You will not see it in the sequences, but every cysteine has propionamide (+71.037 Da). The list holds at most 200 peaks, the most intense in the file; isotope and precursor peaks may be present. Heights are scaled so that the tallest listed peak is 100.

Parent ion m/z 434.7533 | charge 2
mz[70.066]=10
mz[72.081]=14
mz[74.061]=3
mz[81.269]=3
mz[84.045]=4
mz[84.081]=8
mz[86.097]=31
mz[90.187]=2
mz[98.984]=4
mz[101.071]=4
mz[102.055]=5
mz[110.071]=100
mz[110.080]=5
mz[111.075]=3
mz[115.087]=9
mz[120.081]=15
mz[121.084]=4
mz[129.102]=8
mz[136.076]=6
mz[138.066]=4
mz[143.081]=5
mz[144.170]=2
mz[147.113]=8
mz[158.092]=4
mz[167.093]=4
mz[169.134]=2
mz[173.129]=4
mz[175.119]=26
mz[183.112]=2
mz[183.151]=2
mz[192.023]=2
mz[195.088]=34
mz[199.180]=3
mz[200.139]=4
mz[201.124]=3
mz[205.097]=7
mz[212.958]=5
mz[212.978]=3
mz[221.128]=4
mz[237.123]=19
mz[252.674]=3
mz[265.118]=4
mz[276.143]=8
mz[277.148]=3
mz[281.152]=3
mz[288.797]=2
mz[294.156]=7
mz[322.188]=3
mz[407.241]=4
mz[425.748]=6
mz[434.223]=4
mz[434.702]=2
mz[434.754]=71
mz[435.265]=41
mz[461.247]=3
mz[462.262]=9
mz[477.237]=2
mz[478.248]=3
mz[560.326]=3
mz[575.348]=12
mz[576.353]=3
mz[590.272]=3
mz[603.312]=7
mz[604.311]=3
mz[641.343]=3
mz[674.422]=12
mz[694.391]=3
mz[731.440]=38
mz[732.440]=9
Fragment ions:
- 175.119: y1+ +R
- 462.262: y4+ +STV
- 575.348: y5+ +L
- 674.422: y6+ +V
- 731.440: y7+ +G
- 195.088: b2+ +HG
- 294.156: b3+ +V
- 407.241: b4+ +L
- 694.391: b7+ +STV
- 158.092: y1-NH3+
- 276.143: b3-H2O+
- 167.093: a2+
- 425.748: p-H2O++
- 434.754: p++
- 173.129: int. LS-CO
- 183.112: int. LS-H2O
- 201.124: int. LS
- 72.081: imm V
- 74.061: imm T
- 86.097: imm L/I
- 110.071: imm H
- 111.075: imm H M+1
- 277.148: b3-H2O+ M+1
- 576.353: y5+ M+1
- 732.440: y7+ M+1
Best hit: HGVLSTVR
Match confidence: 0.99
Molecular formula: C37H65N13O11 | Theoretical neutral mass: 867.4926 Da | Protein match: C-type lectin domain family 14 member A (CLEC14A, Q148M5) | Position in protein: 58-65 | Order not fixed by the main ion series: S5-V7

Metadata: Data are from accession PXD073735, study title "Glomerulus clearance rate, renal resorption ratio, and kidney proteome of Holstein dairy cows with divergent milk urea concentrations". The sample was sourced from Bos taurus. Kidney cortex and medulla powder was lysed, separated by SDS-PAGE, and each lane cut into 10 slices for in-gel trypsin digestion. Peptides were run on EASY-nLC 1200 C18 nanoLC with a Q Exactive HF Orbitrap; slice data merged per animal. Conditions of this sample: strain: German Holstein; material: kidney cortex and medulla; medium: total mixed ration, 15% crude protein. Enzyme used for proteolysis: trypsin. Source instrument: Q Exactive HF.